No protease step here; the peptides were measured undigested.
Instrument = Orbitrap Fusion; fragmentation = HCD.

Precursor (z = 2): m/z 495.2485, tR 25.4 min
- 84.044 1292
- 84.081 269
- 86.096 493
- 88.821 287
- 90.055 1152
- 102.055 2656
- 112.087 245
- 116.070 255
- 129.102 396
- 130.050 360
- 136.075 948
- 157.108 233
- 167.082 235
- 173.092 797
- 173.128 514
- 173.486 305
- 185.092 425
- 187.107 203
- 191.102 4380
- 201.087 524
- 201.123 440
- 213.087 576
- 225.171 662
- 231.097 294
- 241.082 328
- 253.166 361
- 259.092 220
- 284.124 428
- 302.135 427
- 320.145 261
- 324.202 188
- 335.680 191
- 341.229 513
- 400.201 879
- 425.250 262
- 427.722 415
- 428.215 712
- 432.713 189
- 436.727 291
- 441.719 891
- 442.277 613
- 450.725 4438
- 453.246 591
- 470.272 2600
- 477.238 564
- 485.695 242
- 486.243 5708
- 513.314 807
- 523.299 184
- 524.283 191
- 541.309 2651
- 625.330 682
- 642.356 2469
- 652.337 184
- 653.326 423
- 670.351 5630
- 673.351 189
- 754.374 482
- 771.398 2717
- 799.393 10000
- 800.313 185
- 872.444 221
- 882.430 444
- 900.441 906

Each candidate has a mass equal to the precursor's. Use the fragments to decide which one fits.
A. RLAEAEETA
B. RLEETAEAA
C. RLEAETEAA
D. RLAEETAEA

Option A.

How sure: firm, 99%
Assignments: {"90.055": "y1", "191.102": "y2", "320.145": "y3", "341.229": "b3", "470.272": "b4", "541.309": "b5", "670.351": "b6", "335.680": "b6++", "799.393": "b7", "400.201": "b7++", "900.441": "b8", "450.725": "b8++", "173.092": "y2-H2O", "302.135": "y3-H2O", "253.166": "b2-NH3", "324.202": "b3-NH3", "453.246": "b4-NH3", "523.299": "b5-H2O", "524.283": "b5-NH3", "652.337": "b6-H2O", "653.326": "b6-NH3", "882.430": "b8-H2O", "441.719": "b8-H2O++", "442.277": "a4", "513.314": "a5", "642.356": "a6", "771.398": "a7", "872.444": "a8", "486.243": "parent-H2O++", "201.087": "int. AE", "213.087": "int. ET-H2O", "231.097": "int. ET", "241.082": "int. EE-H2O", "259.092": "int. EE", "84.044": "imm E-H2O", "86.096": "imm L/I", "102.055": "imm E", "112.087": "imm R-NH3"}